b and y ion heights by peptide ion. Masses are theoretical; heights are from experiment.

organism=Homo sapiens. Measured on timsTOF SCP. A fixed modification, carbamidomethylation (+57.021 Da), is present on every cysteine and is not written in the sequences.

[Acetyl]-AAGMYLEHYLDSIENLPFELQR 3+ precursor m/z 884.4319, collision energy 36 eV
* 395.216, 8085 y6(2+)
* 416.262, 7021 y3
* 536.217, 5673 b5
* 596.279, 8935 b10(2+)
* 692.373, 1277 y5
* 697.308, 1631 b12(2+)
* 789.425, 7870 y6
* 902.509, 1560 y7
* 931.935, 5458 b16(2+)
* 1016.552, 7162 y8
* 1191.550, 9999 b10

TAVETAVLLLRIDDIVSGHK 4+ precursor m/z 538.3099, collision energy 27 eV
* 264.150, 9999 y5(2+)
* 272.160, 4348 b3
* 428.225, 7607 y4
* 527.294, 5795 y5
* 573.288, 3913 b6
* 626.854, 6884 y11(2+)
* 640.378, 5795 y6
* 683.396, 8407 y12(2+)
* 739.938, 5507 y13(2+)
* 755.405, 4855 y7
* 785.440, 652 b8
* 789.472, 8769 y14(2+)
* 824.991, 6450 y15(2+)
* 875.515, 4855 y16(2+)

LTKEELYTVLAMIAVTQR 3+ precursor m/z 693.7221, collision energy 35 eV
* 404.225, 9999 y3
* 472.277, 7382 b4
* 489.761, 9125 b8(2+)
* 503.294, 4760 y4
* 574.331, 7538 y5
* 687.415, 6269 y6
* 714.403, 4841 b6
* 818.455, 2937 y7
* 889.492, 6904 y8

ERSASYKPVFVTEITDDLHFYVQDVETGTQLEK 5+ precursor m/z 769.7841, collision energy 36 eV
* 286.151, 2276 b2
* 338.187, 2232 y6(2+)
* 389.239, 3615 y3
* 411.709, 5400 b7(2+)
* 444.220, 6474 b4
* 453.232, 4731 y8(2+)
* 460.235, 7187 b8(2+)
* 509.769, 5580 b9(2+)
* 517.298, 2990 y4
* 531.252, 3972 b5
* 583.304, 7499 b10(2+)
* 618.346, 4465 y5
* 632.838, 3393 b11(2+)
* 675.367, 2411 y6
* 683.362, 4240 b12(2+)
* 694.315, 3437 b6
* 747.883, 5668 b13(2+)
* 776.415, 9999 y7
* 804.425, 4331 b14(2+)
* 905.457, 2322 y8
* 912.462, 2768 b16(2+)
* 1004.526, 2990 y9
* 1018.532, 3527 b9
* 1026.518, 4909 b18(2+)
* 1291.119, 3659 y22(2+)

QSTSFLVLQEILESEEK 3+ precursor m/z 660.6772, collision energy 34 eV
* 404.178, 1023 b4
* 492.230, 5566 y4
* 609.317, 9091 y10(2+)
* 621.273, 9999 y5
* 664.330, 5000 b6
* 734.357, 4091 y6
* 763.398, 5229 b7
* 976.483, 4658 y8
* 1104.542, 7045 y9

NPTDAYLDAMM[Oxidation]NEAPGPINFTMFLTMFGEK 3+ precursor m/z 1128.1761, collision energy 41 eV
* 333.177, 5746 y3
* 428.178, 4960 b4
* 480.245, 6142 y4
* 499.215, 6220 b5
* 662.278, 5746 b6
* 775.362, 4724 b7
* 825.417, 7245 y7
* 890.389, 4253 b8
* 915.452, 9999 y16(2+)

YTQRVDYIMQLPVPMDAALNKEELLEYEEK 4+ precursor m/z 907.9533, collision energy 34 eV
* 520.264, 7035 b8(2+)
* 568.261, 6894 y4
* 648.346, 3654 b5
* 649.814, 7446 b10(2+)
* 706.356, 9999 b11(2+)
* 763.373, 4897 b6
* 804.412, 7377 y13(2+)
* 962.964, 7172 y16(2+)
* 1039.521, 6757 b8
* 1061.025, 6205 y18(2+)
* 1109.551, 9032 y19(2+)
* 1166.093, 5654 y20(2+)
* 1230.122, 3586 y21(2+)
* 1298.620, 828 b10

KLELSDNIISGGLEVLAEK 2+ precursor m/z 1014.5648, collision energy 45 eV
* 371.229, 8276 b3
* 484.313, 9999 b4
* 686.372, 7470 b6
* 1002.547, 5746 y10
* 1026.583, 7123 b9
* 1115.631, 4482 y11

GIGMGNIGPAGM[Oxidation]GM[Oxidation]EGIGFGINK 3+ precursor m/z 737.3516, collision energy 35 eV
* 374.240, 5912 y3
* 431.261, 9999 y4
* 635.351, 8821 y6
* 755.855, 9363 y15(2+)
* 784.366, 6911 y16(2+)
* 805.457, 5728 y8
* 868.435, 4818 b10
* 926.440, 4729 y19(2+)
* 1129.513, 6454 b13

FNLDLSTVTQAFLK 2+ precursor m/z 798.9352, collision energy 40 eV
* 262.119, 4145 b2
* 375.203, 5229 b3
* 407.265, 3520 y3
* 478.302, 4243 y4
* 490.230, 8485 b4
* 603.314, 3125 b5
* 606.361, 2040 y5
* 690.346, 2236 b6
* 707.409, 9999 y6
* 806.477, 2467 y7
* 890.462, 2531 b8
* 907.525, 4277 y8
* 994.557, 9770 y9
* 1107.641, 4177 y10
* 1222.668, 3191 y11
* 1335.752, 2500 y12

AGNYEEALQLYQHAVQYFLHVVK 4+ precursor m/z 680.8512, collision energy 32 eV
* 406.172, 7143 b4
* 482.309, 6806 y4
* 595.393, 6303 y5
* 664.257, 6972 b6
* 670.877, 9999 y11(2+)
* 735.294, 4118 b7
* 816.438, 6303 y13(2+)
* 848.378, 5712 b8
* 872.980, 5795 y14(2+)
* 905.524, 4790 y7
* 937.010, 6469 y15(2+)
* 976.437, 3613 b9
* 1033.583, 3696 y8
* 1132.651, 4201 y9
* 1203.688, 7392 y10

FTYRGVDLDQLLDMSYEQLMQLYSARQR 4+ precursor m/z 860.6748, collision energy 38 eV
* 420.206, 9999 b7(2+)
* 476.748, 8979 b8(2+)
* 534.261, 5161 b9(2+)
* 568.288, 7387 b4
* 576.801, 3567 y9(2+)
* 633.343, 6303 y10(2+)
* 654.833, 7900 b11(2+)
* 711.375, 6879 b12(2+)
* 724.378, 5605 b6
* 761.893, 8407 y12(2+)
* 768.888, 6752 b13(2+)
* 780.411, 4458 y6
* 839.405, 2676 b7
* 843.425, 5351 y13(2+)
* 886.941, 5859 y14(2+)
* 893.495, 3440 y7
* 952.461, 6176 y15(2+)
* 952.489, 3757 b8
* 1009.975, 5605 y16(2+)
* 1066.517, 8471 y17(2+)
* 1067.516, 1338 b9
* 1123.059, 2229 y18(2+)
* 1195.574, 2229 b10

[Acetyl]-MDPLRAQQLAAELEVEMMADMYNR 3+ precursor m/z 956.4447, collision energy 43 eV
* 452.225, 4536 y3
* 491.742, 4262 b8(2+)
* 548.284, 6230 b9(2+)
* 583.266, 3552 y4
* 583.803, 9999 b10(2+)
* 619.322, 7377 b11(2+)
* 655.323, 3715 b5
* 683.843, 8744 b12(2+)
* 698.293, 3442 y5
* 726.360, 1584 b6
* 740.385, 5790 b13(2+)
* 769.330, 4426 y6
* 804.906, 3989 b14(2+)
* 854.419, 3879 b7
* 854.440, 5190 b15(2+)
* 900.370, 6664 y7
* 982.477, 2131 b8
* 984.482, 1639 b17(2+)
* 1031.411, 3662 y8
* 1095.562, 5463 b9
* 1160.453, 1366 y9
* 1166.599, 3059 b10
* 1237.636, 2951 b11
* 1366.678, 3935 b12

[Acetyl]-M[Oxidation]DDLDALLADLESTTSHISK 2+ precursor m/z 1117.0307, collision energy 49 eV
* 190.053, 604 b1
* 234.145, 9999 y2
* 347.229, 3423 y3
* 420.107, 9931 b3
* 533.191, 5771 b4
* 571.320, 4025 y5
* 648.218, 1343 b5
* 719.255, 604 b6
* 773.415, 3960 y7
* 832.339, 8051 b7
* 860.447, 4160 y8
* 945.423, 3354 b8
* 1102.574, 604 y10
* 1288.638, 1343 y12
* 1401.722, 5034 y13